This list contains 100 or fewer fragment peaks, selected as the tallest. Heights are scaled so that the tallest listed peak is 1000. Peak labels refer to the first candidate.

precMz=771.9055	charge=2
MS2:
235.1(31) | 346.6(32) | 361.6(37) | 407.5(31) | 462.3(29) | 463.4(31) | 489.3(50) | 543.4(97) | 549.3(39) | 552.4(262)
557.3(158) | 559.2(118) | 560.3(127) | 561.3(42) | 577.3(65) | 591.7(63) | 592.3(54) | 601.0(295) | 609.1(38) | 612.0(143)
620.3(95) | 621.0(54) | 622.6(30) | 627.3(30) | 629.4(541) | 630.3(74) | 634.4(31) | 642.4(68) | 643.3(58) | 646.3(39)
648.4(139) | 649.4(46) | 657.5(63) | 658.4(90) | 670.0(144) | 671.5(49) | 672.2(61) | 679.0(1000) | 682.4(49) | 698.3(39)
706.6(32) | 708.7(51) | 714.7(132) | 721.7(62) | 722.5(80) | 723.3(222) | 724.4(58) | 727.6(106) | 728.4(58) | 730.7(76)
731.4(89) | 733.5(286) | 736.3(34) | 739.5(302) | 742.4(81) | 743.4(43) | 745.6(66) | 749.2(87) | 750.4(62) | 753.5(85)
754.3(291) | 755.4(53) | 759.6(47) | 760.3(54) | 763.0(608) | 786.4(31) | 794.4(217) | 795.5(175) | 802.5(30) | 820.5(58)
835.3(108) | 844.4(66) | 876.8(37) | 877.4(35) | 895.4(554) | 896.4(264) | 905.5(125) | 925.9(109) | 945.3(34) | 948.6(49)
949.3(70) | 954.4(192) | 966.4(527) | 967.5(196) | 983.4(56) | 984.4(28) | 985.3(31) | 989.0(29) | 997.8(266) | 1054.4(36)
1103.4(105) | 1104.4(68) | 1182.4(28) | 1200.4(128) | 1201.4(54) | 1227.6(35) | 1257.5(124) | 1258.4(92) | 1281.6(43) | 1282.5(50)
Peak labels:
y13^2+ 679.0
parent-H2O^2+ 763.0
y8 895.4
y12^2+ 629.4
y9 966.4
y11^2+ 601.0
y8 iso1 896.4
y10^2+ 552.4
y6 723.3
y7 794.4
y9 iso1 967.5
y13-H2O^2+ 670.0
b7 648.4
y11 1200.4
y5 560.3
y12 1257.5
b6-H2O 559.2
y10 1103.4
y10-H2O^2+ or y5-NH3 543.4
a7 or y12-H2O^2+ 620.3
y12 iso1 1258.4
b8-H2O 731.4
b8 749.2
y10 iso1 1104.4
b6 577.3
b9 820.5
y6 iso1 724.4
b10 983.4
y11 iso1 1201.4
y4 489.3
b7 iso1 649.4
b13 1281.6
y5 iso1 561.3
a6 549.3
b11 1054.4
y8-H2O 877.4
b9-H2O 802.5
b10 iso1 984.4
Plausible peptides:
1) SVVGPHATAYAQVSR - 99%
Calculated monoisotopic mass: 1541.7950 Da; Mass error: +0.9 ppm; Cleavages seen: 11 of 14; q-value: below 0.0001; Protein: Carboxylesterase type B domain-containing protein (BEMITA_LOCUS12929, A0A9P0CFC1)

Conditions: Sample organism: Bemisia tabaci. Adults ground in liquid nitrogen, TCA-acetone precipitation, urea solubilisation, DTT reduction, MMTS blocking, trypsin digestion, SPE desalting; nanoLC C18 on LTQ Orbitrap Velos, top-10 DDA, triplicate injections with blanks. Experimental condition: material: whole adult insects; medium: cotton seedlings. enzyme=trypsin. The instrument in this experiment was LTQ Orbitrap Velos. Expect fragment mass errors of up to 0.5 m/z.